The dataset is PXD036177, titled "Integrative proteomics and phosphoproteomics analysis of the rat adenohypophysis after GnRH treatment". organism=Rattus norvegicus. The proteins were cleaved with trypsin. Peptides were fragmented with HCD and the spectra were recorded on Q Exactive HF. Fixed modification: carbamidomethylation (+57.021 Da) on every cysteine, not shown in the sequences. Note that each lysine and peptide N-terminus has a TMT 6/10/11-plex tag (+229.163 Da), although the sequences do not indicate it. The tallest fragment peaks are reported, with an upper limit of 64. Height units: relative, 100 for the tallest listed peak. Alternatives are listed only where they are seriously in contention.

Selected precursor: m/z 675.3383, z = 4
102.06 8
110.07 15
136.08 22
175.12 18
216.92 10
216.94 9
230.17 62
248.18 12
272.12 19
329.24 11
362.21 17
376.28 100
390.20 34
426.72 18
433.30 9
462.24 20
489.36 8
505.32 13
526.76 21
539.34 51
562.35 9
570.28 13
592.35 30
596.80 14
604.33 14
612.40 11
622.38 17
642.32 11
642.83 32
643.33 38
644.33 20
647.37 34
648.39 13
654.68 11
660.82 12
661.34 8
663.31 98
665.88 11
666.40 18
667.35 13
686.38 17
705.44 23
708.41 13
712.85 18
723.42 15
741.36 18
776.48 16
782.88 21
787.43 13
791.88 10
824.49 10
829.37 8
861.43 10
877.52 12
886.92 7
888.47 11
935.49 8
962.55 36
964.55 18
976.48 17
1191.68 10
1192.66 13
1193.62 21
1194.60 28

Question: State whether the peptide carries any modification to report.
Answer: Yes. Present: oxidation on M19.

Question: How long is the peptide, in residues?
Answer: 21 residues.

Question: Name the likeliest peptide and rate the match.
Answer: GLGHEEAESADVGTVETTM[Oxidation]YK
Confidence: very high

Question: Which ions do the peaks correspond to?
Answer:
Imm-E: 102.06
Imm-H: 110.07
Imm-Y: 136.08
tag ion: 230.17
DVG internal: 272.12
b5++: 362.21
y1+: 376.28
b6++: 426.72
b7++: 462.24
b8++: 526.76
y2+: 539.34
b9++: 570.28
b10-H2O++: 596.80
y3-CH4SO+: 622.38
b11++: 663.31
y3+: 686.38
b12++: 712.85
b13++: 741.36
b14-H2O++: 782.88
b14++: 791.88
y5+: 888.47

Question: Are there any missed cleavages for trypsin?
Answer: There are none.

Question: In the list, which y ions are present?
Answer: y1, y2, y3 and y5.

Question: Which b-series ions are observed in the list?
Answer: b5, b6, b7, b8, b9, b11, b12, b13 and b14.

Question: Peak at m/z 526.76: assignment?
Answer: The ion b8++ accounts for m/z 526.76: the first 8 residues (GLGHEEAE), charge 2+.